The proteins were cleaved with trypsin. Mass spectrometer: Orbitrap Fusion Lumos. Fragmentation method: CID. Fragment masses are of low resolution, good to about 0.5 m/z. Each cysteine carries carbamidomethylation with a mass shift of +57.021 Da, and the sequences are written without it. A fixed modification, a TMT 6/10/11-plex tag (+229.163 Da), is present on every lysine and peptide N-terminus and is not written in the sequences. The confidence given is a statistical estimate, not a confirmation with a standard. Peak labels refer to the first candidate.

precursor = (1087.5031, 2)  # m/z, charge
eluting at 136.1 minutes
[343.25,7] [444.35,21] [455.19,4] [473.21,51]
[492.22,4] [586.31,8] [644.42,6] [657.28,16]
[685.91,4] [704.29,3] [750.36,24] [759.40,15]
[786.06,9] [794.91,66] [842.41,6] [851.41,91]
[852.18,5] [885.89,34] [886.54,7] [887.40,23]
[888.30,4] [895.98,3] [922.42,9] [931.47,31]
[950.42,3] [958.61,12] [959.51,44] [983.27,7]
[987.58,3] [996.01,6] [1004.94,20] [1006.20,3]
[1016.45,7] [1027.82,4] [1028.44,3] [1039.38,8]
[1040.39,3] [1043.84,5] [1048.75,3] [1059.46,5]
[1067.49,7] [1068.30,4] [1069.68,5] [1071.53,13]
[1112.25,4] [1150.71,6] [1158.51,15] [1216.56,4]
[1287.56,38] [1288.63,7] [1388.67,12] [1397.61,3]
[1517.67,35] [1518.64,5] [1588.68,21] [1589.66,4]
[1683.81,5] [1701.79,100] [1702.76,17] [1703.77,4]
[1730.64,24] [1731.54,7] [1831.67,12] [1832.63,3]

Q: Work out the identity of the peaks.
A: [(343.25, "b1"), (444.35, "b2"), (455.19, "y3-H2O"), (473.21, "y3"), (586.31, "y4"), (657.28, "y5"), (887.40, "y7 or b6"), (958.61, "b7"), (1016.45, "y8"), (1059.46, "a8"), (1158.51, "b9"), (1216.56, "y10"), (1287.56, "y11"), (1288.63, "y11 13C"), (1388.67, "b11"), (1517.67, "b12"), (1518.64, "b12 13C"), (1588.68, "b13"), (1589.66, "b13 13C"), (1683.81, "b14-H2O"), (1701.79, "b14"), (1702.76, "b14 13C"), (1730.64, "y15"), (1731.54, "y15 13C"), (1831.67, "y16"), (1832.63, "y16 13C")]

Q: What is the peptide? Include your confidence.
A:
1. LTPGCEAEAETEAICFF - 0.99